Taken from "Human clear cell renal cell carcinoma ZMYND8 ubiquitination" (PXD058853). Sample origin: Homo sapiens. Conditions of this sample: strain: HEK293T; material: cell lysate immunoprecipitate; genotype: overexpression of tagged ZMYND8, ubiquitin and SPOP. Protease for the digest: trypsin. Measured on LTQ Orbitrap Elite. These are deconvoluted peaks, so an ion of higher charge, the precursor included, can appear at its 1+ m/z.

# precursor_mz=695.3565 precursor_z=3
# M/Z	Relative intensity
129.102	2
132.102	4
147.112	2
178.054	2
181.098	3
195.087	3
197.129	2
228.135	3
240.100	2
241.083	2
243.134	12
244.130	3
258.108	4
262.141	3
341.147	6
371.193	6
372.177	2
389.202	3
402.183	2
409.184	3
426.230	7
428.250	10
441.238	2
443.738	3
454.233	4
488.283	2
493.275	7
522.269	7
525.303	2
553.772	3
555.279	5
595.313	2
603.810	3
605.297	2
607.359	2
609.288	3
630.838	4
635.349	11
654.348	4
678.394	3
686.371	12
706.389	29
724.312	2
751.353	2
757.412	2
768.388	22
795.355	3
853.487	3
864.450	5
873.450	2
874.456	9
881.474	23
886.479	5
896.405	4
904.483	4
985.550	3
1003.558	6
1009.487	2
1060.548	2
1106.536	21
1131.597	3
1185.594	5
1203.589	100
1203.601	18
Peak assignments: {"147.11": "y1 +K", "262.14": "y2 +D", "609.29": "y5 +FAE", "724.31": "y6 +D", "795.36": "y7 +A", "896.41": "y8 +T", "1009.49": "y9 +L", "1106.54": "y10 +P", "553.77": "y10^2", "1203.59": "y11 +P", "244.13": "b2 +KD", "428.25": "b4 +AI", "525.30": "b5 +P", "654.35": "b6 +E", "768.39": "b7 +N", "881.47": "b8 +L", "441.24": "b8^2", "129.10": "y1-H2O", "1185.59": "y11-H2O", "751.35": "b7-NH3", "864.45": "b8-NH3", "228.14": "int. NL", "341.15": "int. PEN", "454.23": "int. IPEN", "595.31": "int. PPLTAD"}
Peptide candidates: {"KDAIPENLPPLTADFAEDK": "99%"}
Monoisotopic mass: 2083.0474 Da
Error: +0.2 ppm
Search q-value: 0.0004
From protein: Albumin (ALB, P02769)
Protein positions: 318-336
Protein's organism: Bos taurus
Observed mass: 2083.048 Da
Termini: one end was not made by the enzyme
Stretches of unproven order: K1-D2, A3-I4, F15-E17